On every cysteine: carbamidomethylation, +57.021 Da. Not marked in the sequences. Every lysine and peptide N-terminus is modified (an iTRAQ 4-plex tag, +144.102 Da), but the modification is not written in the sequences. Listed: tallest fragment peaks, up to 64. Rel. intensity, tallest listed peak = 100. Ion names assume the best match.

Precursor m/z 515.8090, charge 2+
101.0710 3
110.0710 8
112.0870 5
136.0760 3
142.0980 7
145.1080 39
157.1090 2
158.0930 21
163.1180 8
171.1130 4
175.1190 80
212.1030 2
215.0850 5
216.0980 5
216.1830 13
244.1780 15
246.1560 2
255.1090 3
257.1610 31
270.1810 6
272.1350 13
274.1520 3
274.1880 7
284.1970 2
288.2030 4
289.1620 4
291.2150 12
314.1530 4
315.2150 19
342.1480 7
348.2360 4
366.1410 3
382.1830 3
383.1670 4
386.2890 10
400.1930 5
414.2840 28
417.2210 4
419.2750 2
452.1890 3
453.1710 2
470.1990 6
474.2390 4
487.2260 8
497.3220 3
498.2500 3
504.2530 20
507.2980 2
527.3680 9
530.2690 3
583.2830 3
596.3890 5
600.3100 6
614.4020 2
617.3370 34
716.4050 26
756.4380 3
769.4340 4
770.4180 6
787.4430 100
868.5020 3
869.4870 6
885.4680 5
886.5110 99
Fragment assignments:
mz,ion
175.1190,y1 +R
289.1620,y2 +N
417.2210,y3 +Q
504.2530,y4 +S
617.3370,y5 +L
716.4050,y6 +V
787.4430,y7 +A
244.1780,b1 +V
315.2150,b2 +A
414.2840,b3 +V
527.3680,b4 +L
614.4020,b5 +S
157.1090,y1-18
158.0930,y1-17
272.1350,y2-17
400.1930,y3-17
487.2260,y4-17
600.3100,y5-17
769.4340,y7-18
770.4180,y7-17
596.3890,b5-18
216.1830,a1
386.2890,a3
507.2980,parent-17^2+
171.1130,internal AV
216.0980,internal SQ
284.1970,internal AVL
101.0710,imm Q
112.0870,imm R-17
145.1080,intact tag
Plausible peptides:
* VAVLSQNR (confident, 99%)
Elemental formula: C41[13C]3H79N14[15N]O13 | Calculated monoisotopic mass: 1029.6053 Da | Precursor mass error: -1.8 ppm | Intensity explained: 65% | Cleavages seen: 7 of 7 | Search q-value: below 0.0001 | Observed mass: 1029.603 Da | Residues whose order the peaks leave open: none

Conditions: The sample material stems from Mus musculus. The sample: material: sperm; itraq mix: Cmtm4 knockout and wild type. Protease for the digest: trypsin. MS/MS acquired on Q Exactive.